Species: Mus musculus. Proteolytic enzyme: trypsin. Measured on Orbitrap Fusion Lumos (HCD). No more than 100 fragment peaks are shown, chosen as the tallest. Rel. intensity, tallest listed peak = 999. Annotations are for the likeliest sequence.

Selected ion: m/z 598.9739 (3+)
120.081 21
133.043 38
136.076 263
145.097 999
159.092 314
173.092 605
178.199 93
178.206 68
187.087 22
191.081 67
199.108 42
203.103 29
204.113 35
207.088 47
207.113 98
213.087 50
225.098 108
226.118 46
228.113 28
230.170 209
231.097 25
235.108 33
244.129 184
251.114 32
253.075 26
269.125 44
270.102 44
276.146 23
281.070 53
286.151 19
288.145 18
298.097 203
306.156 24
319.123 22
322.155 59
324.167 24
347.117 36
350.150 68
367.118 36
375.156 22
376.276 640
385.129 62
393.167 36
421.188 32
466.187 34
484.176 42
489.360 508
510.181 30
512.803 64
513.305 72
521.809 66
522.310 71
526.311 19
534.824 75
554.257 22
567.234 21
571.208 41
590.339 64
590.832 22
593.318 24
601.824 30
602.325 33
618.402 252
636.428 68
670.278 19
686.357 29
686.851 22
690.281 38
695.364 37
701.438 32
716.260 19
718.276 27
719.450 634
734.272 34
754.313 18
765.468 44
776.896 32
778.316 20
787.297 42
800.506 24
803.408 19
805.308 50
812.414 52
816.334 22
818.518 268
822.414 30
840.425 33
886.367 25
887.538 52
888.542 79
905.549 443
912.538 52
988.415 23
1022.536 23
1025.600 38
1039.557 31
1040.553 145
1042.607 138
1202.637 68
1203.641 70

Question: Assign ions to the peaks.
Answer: {"y1": 376.276, "y2": 489.360, "y3": 618.402, "y4": 719.450, "y5": 818.518, "y6": 905.549, "y7": 1042.607, "y7(2+)": 521.809, "y8": 1202.637, "y8(2+)": 601.824, "b2": 173.092, "b3": 244.129, "y4-H2O": 701.438, "y5-H2O": 800.506, "y6-H2O": 887.538, "y7-H2O(2+)": 512.803, "y11-NH3(2+)": 803.408, "b3-H2O": 226.118, "a2": 145.097, "int(TE-CO)": 203.103, "int(HS-H2O)": 207.088, "int(AY-CO)": 207.113, "int(TE-H2O)": 213.087, "int(HS)": 225.098, "int(TE)": 231.097, "int(AY)": 235.108, "int(C[+57.0215]H-CO)": 270.102, "int(C[+57.0215]H)": 298.097, "int(HSV-H2O)": 306.156, "int(WC[+57.0215]-CO)": 319.123, "int(YW-CO)": 322.155, "int(HSV)": 324.167, "int(WC[+57.0215])": 347.117, "int(YW)": 350.150, "int(C[+57.0215]HS-H2O)": 367.118, "int(C[+57.0215]HS)": 385.129, "int(AYW)": 421.188, "int(WC[+57.0215]H)": 484.176, "int(YWC[+57.0215])": 510.181, "int(WC[+57.0215]HS)": 571.208, "immonium C(cam)": 133.043, "immonium Y": 136.076, "immonium W": 159.092, "tag ion": 230.170, "y7-H2O(2+) iso1": 513.305, "y7(2+) iso1": 522.310, "y8(2+) iso1": 602.325, "y8 iso1": 1203.641}

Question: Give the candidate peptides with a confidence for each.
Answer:
* TAAYWC[+57.0215]HSVTELK[+229.1629] | very high, 99%